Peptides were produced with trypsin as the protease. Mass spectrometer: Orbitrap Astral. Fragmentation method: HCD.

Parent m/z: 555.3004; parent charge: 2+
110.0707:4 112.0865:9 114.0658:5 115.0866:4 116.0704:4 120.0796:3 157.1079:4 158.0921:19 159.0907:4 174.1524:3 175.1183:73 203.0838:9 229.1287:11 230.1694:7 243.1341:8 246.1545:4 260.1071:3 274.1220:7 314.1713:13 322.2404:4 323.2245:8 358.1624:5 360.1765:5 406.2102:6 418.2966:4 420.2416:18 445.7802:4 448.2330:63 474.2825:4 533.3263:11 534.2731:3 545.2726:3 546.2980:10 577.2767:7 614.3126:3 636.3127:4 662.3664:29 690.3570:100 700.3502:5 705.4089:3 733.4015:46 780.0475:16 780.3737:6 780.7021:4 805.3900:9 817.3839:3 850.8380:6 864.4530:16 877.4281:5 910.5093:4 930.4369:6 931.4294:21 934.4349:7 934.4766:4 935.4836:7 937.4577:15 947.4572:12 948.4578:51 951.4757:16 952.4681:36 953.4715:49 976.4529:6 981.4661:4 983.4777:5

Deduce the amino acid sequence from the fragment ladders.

The precursor ion (m/z 555.3004, charge 2+) has a neutral mass of 1108.586 Da.

From the C-terminus, the y series, with water plus one proton (19.018) as its origin:
y1 175.1183: +156.1005 = R
y2 246.1545: +71.0362 = A
y4 448.2330: +202.0785 = a gap that could be A + M, or D + S, or T + T
y5 577.2767: +129.0437 = E
y6 690.3570: +113.0803 = L/I
From: last y ion; to: whole peptide (MH+); difference: 419.24 = D with the terminal +304.21

b ladder from the N-terminus, baseline proton = 1.007:
b1 420.2416: +419.2343 = D with the terminal +304.21
b2 533.3263: +113.0847 = L/I
b3 662.3664: +129.0401 = E
b4 733.4015: +71.0351 = A
b5 864.4530: +131.0515 = M
b6 935.4836: +71.0306 = A
Last b ion to MH+ minus water: 156.10 = R

Answer: the peptide is [TMTpro]-DLEAMAR, with calculated mass 1108.587 Da. The steps do not tell L from I, so the letters chosen there are not shown by the ladders.

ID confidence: 0.99
What each peak is: 112.0865: imm R-NH3; 157.1079: y1-H2O+; 158.0921: y1-NH3+; 175.1183: y1+; 203.0838: internal AM; 229.1287: y2-NH3+; 243.1341: internal LE; 246.1545: y2+; 274.1220: internal AMA; 314.1713: internal LEA; 420.2416: b1+; 448.2330: y4+; 533.3263: b2+; 546.2980: parent-H2O++; 577.2767: y5+; 662.3664: b3+; 690.3570: y6+; 705.4089: a4+; 733.4015: b4+; 864.4530: b5+; 935.4836: b6+